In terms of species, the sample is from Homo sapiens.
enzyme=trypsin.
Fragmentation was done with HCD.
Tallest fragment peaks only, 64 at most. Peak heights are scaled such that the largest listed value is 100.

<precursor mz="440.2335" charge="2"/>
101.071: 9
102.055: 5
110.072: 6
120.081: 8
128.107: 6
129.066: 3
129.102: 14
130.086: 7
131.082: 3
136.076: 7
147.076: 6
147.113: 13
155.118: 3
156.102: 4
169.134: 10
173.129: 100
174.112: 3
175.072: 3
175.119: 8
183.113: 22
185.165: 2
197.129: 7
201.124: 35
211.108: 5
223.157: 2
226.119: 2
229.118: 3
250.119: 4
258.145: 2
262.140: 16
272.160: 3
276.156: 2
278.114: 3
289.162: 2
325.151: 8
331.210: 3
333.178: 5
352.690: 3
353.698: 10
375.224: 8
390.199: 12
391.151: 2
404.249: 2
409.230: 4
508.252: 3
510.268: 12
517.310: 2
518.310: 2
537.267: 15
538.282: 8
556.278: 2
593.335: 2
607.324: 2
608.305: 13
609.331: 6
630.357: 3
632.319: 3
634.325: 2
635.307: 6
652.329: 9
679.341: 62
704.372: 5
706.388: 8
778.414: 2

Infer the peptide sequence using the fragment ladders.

Taking the precursor at m/z 440.2335 with its charge of 2+, we get a neutral mass of 878.452 Da.

y-ion series, C-terminus onward, starting at 19.018 (water plus a proton):
y1 147.113: +128.095 = K
y2 276.156: +129.043 = E
y3 333.178: +57.022 = G
y4 390.199: +57.021 = G
y5 537.267: +147.068 = F
y6 608.305: +71.038 = A
y7 679.341: +71.036 = A
y8 778.414: +99.073 = V
Delta (MH+ - last y): 101.05 = T

The b ions, taken from the N-terminus, build up from a proton (1.007):
b2 201.124: +200.117 = a gap that could be L/I + S, or T + V
b3 272.160: +71.036 = A

The match is TVAAFGGEK (calculated mass 878.450 Da).

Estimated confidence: 0.99
Fragment annotation:
102.055  immonium E
120.081  immonium F
129.102  y(1)-H2O
130.086  y(1)-NH3
147.113  y(1)
173.129  a(2)
183.113  b(2)-H2O
201.124  b(2)
258.145  y(2)-H2O
272.160  b(3)
276.156  y(2)
333.178  y(3)
390.199  y(4)
537.267  y(5)
608.305  y(6)
679.341  y(7)
778.414  y(8)